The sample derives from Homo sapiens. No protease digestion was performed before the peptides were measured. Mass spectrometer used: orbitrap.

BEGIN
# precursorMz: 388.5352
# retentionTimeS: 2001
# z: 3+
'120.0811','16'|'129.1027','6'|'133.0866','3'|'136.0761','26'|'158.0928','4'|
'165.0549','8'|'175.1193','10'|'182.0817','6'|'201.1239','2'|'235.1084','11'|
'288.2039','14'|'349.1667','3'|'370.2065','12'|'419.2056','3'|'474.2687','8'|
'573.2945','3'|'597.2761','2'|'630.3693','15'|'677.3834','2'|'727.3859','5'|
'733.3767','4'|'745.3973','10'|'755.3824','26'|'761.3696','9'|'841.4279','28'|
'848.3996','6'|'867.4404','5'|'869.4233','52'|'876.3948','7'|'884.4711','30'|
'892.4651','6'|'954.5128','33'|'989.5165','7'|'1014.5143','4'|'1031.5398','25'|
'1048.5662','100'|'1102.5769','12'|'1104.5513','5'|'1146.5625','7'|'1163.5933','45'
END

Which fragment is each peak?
{"175.12": "y1 +R", "288.20": "y2 +L", "474.27": "y4 +GE", "630.37": "y5 +R", "745.40": "y6 +D", "1048.57": "y8 +FR", "419.21": "b3 +DFR", "876.39": "b7", "158.09": "y1-NH3", "727.39": "y6-H2O", "884.47": "y7-NH3", "1031.54": "y8-NH3", "235.11": "a2", "848.40": "a7", "1163.59": "precursor", "120.08": "immonium F"}

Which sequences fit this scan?
1. DFRDRGELR	99%